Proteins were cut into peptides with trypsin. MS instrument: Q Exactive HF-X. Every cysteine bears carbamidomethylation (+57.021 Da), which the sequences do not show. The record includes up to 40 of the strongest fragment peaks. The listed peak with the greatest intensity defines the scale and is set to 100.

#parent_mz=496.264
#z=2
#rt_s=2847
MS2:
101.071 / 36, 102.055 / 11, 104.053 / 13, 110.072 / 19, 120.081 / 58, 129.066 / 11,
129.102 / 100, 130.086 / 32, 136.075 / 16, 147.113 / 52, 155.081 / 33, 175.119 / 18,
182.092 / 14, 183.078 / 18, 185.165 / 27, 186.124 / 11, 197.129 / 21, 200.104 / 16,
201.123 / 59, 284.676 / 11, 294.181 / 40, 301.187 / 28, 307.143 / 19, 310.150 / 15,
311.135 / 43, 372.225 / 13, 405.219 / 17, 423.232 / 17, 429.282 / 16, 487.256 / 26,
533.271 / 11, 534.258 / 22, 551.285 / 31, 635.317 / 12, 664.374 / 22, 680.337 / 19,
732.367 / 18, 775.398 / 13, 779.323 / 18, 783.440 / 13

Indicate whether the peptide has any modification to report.
No modification to report.

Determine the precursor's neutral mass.
With 1.00728 as the proton mass, (m/z − 1.00728) × 2 = 990.513 Da.

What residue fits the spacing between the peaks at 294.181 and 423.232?
The two peaks differ by 129.051; this matches glutamate (E), residue mass 129.043.

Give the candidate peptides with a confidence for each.
#1 QAQIQEFK (confidence 0.99)

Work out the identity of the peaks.
- a1, 101.07
- immonium E, 102.06
- immonium F, 120.08
- y1-H2O, 129.10
- y1-NH3, 130.09
- y1, 147.11
- b2-H2O, 182.09
- b2-NH3, 183.08
- b2, 200.10
- y2, 294.18
- b3-H2O, 310.15
- b3-NH3, 311.14
- y3-H2O, 405.22
- y3, 423.23
- precursor-H2O²⁺, 487.26
- y4-H2O, 533.27
- y4-NH3, 534.26
- y4, 551.29
- y5, 664.37
- b6-H2O, 680.34
- y6-NH3, 775.40

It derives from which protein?
EF-hand domain-containing protein (DPMN_069568, A0A9D4BV21, Dreissena polymorpha), residues 27 to 34 (not unique: other genes encoding it, 1).